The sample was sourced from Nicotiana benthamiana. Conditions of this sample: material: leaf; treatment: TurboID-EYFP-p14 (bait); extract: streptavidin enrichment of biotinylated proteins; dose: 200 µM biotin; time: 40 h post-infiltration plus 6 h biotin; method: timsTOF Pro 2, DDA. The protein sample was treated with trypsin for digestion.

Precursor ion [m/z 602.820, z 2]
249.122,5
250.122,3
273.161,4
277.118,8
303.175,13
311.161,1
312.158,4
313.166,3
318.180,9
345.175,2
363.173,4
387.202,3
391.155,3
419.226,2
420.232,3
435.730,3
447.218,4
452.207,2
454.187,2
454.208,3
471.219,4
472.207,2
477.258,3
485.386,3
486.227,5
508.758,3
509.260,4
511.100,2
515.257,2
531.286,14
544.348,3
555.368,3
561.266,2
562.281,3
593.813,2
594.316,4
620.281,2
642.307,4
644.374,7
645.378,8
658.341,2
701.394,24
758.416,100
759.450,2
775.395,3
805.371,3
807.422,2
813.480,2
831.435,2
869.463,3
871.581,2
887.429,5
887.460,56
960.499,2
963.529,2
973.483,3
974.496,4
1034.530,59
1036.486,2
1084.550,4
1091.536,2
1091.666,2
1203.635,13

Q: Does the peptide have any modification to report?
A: None.

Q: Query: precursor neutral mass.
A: Taking the proton mass 1.00728 off the m/z and then multiplying by 2 gives 1203.625 Da.

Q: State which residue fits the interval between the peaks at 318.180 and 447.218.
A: With a residue mass of 129.043, glutamate (E) matches the gap of 129.038.

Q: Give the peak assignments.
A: {"int(FE-CO)": 249.122, "int(FE)": 277.118, "y3": 303.175, "b3": 318.180, "a4": 419.226, "b4": 447.218, "b5-H2O": 486.227, "y10-H2O^2+": 508.758, "y10-NH3^2+": 509.260, "y5": 531.286, "b6": 561.266, "p-H2O^2+": 593.813, "p-NH3^2+": 594.316, "y6": 644.374, "y7": 701.394, "y8": 758.416, "y9-H2O": 869.463, "y9": 887.460, "b10": 973.483, "y10": 1034.530}

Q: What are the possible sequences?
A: GIFEGGLDIAGR
Certainty: 99%
Close rivals: none in contention

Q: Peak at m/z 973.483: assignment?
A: The m/z 973.483 peak is b10, meaning the first 10 residues (GIFEGGLDIA), charge 1+.